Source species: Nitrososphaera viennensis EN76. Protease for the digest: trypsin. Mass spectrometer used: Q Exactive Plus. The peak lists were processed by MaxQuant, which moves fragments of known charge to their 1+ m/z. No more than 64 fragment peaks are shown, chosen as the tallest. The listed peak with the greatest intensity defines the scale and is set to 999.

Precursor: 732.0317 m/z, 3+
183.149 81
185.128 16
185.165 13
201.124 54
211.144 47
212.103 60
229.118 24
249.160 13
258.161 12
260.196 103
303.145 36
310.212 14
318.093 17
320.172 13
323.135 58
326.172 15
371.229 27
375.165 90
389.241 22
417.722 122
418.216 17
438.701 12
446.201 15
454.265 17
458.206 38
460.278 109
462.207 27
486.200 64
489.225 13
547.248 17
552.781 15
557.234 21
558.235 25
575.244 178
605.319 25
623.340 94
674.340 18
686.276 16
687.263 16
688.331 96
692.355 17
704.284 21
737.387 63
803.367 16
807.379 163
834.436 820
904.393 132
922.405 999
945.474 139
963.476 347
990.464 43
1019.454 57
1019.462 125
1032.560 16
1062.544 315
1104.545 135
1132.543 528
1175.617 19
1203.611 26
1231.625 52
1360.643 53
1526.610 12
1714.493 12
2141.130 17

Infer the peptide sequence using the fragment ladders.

Precursor: m/z 732.0317; charge: 3+; neutral mass: 2193.073 Da.

y ions read from the C-terminal end; the starting point is water plus a proton (19.018):
y2 260.196: +241.178 = a gap, perhaps K + L/I
y3 389.241: +129.045 = E
y4 460.278: +71.037 = A
y5 623.340: +163.062 = Y
y6 737.387: +114.047 = N
y7 834.436: +97.049 = P
y8 963.476: +129.040 = E
y9 1062.544: +99.068 = V
y10 1175.617: +113.073 = L/I
MH+ - last y ion: 1018.46 = a gap that this step does not resolve

Series: b; read from: N-terminus; start: a proton (1.007):
b2 320.172: +319.165 = a gap, perhaps R + Y
b4 605.319: +285.147 = a gap, perhaps E + R, or V + W
b5 692.355: +87.036 = S
b6 807.379: +115.024 = D
b7 922.405: +115.026 = D
b8 1019.462: +97.057 = P
b9 1132.543: +113.081 = L/I
b10 1231.625: +99.082 = V

The steps fix (319.165 Da)(285.147 Da)SDDPLVEPNYAE(241.178 Da), where a mass stands for residues that they leave open. L is written for L/I.

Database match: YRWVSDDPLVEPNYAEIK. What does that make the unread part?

The gap of 319.165 is YR, calculated 319.164.
The gap of 285.147 is WV, calculated 285.148.
The gap of 241.178 is IK, calculated 241.179.
Peptide mass: 2193.074 Da (calculated).

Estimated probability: 99%
Interpreted peaks: 260.196: y2 +IK, 389.241: y3 +E, 460.278: y4 +A, 623.340: y5 +Y, 737.387: y6 +N, 834.436: y7 +P, 417.722: y7++, 963.476: y8 +E, 1062.544: y9 +V, 1175.617: y10 +L, 320.172: b2 +YR, 605.319: b4 +WV, 692.355: b5 +S, 807.379: b6 +D, 922.405: b7 +D, 1019.462: b8 +P, 1132.543: b9 +L, 1231.625: b10 +V, 1360.643: b11 +E, 371.229: y3-H2O, 945.474: y8-H2O, 303.145: b2-NH3, 489.225: b3-NH3, 674.340: b5-H2O, 904.393: b7-H2O, 1104.545: a9, 1203.611: a10, 183.149: int. PL-CO, 201.124: int. VE-CO, 211.144: int. PL, 212.103: int. PN, 229.118: int. VE, 310.212: int. PLV, 318.093: int. SDD, 326.172: int. DPL, 375.165: int. PNY, 446.201: int. PNYA, 575.244: int. PNYAE, 688.331: int. PNYAEI